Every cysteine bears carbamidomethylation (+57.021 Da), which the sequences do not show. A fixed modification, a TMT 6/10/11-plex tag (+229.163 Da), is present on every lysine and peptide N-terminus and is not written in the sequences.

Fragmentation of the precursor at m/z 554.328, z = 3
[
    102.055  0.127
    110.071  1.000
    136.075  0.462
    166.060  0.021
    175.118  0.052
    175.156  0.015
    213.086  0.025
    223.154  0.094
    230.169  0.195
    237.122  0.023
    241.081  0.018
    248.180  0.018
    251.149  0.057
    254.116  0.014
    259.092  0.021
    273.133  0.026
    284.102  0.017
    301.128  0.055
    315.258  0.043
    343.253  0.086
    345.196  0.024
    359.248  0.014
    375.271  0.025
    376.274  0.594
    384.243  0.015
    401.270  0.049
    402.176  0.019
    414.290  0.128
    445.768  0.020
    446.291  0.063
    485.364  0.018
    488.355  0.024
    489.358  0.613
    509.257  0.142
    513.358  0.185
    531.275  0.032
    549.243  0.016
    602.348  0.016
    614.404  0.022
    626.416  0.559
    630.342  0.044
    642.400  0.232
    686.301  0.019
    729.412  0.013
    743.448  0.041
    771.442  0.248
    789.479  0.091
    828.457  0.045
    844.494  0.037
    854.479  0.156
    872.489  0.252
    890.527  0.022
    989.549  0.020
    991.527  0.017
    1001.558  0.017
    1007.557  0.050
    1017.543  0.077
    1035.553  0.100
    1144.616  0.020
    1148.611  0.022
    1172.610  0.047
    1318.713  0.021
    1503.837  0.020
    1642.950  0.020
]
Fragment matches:
- y1+ +K, 376.27
- y2+ +I, 489.36
- y3+ +H, 626.42
- y4+ +Y, 789.48
- y5+ +T, 890.53
- y5++, 445.77
- y7+ +EE, 1148.61
- y9+ +AV, 1318.71
- b1+ +I, 343.25
- b2+ +A, 414.29
- b3+ +V, 513.36
- b4+ +E, 642.40
- b5+ +E, 771.44
- b6+ +T, 872.49
- b7+ +Y, 1035.55
- b8+ +H, 1172.61
- y1-NH3+, 359.25
- y6-H2O+, 1001.56
- b6-H2O+, 854.48
- b7-H2O+, 1017.54
- a1+, 315.26
- a3+, 485.36
- a4+, 614.40
- a5+, 743.45
- a6+, 844.49
- a7+, 1007.56
- a8+, 1144.62
- internal HI-CO, 223.15
- internal EE-H2O, 241.08
- internal HI, 251.15
- internal EE, 259.09
- internal YH-CO, 273.13
- internal YH, 301.13
- internal TYH, 402.18
- immonium E, 102.06
- immonium H, 110.07
- immonium Y, 136.08
- cleaved tag, 230.17
First choice: IAVEETYHIK 0.99
Elemental formula: C71[13C]8H127N15[15N]2O21 | Bond coverage: 9 of 9 | Protein: Dolichyl-diphosphooligosaccharide--protein glycosyltransferase subunit 1 (NEMVEDRAFT_v1g241029, A7RVR9) | Position in protein: 239-248 | Species: Nematostella vectensis | Observed mass: 1659.962 Da | Cleavage: one end was not made by the enzyme | Order taken from the database: none

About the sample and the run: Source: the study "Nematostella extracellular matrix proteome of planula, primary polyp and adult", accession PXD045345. The sample analysed here came from Nematostella vectensis. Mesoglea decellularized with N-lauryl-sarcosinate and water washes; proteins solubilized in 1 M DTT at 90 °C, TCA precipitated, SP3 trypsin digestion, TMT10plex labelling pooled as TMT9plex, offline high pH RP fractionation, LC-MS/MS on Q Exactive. Recorded for this sample: material: decellularized mesoglea (extracellular matrix). The peptides result from digestion with trypsin. Tandem mass spectra were obtained on Q Exactive.